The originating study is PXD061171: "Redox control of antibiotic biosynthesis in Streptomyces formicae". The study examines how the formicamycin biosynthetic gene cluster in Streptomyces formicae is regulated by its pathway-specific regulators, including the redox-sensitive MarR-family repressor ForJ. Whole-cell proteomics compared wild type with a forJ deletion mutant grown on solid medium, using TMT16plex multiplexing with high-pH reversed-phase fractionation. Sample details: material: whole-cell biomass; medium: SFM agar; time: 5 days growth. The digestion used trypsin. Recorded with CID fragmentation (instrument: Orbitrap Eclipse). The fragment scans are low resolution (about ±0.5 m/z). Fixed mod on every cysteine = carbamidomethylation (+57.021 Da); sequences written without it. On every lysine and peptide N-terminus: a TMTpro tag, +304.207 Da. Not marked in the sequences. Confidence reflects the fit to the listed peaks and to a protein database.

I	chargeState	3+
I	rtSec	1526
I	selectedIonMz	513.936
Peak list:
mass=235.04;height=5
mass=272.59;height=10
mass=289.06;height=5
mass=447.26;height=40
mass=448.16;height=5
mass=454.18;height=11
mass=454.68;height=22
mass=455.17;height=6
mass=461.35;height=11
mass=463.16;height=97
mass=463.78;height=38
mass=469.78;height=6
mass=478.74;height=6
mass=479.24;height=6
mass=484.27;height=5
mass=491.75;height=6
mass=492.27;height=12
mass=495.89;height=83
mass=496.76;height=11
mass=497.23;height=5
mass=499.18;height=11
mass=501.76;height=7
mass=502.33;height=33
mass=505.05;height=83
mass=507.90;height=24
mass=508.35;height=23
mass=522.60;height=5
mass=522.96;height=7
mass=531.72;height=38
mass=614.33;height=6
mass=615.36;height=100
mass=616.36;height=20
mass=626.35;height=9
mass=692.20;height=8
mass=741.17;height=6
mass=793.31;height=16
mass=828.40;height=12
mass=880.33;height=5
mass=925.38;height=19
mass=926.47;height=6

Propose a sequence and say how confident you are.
{"AAPAPSSNNHNR": "99%"}

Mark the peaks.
{"289.06": "y2 +NR", "741.17": "y6", "828.40": "y7 +S", "925.38": "y8 +P", "463.16": "y8++", "499.18": "y9++ +A", "447.26": "b2 +AA", "615.36": "b4 +PA", "626.35": "b10++", "454.18": "y8-H2O++", "491.75": "b8-H2O++", "507.90": "parent-H2O+++", "448.16": "b2 isotope", "616.36": "b4 isotope", "926.47": "y8 isotope"}

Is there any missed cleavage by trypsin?
None present.

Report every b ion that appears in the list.
b2, b4 and b10.

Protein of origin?
Na(+)/H(+) antiporter NhaA (nhaA, A0A291QD21), residues 2 to 13.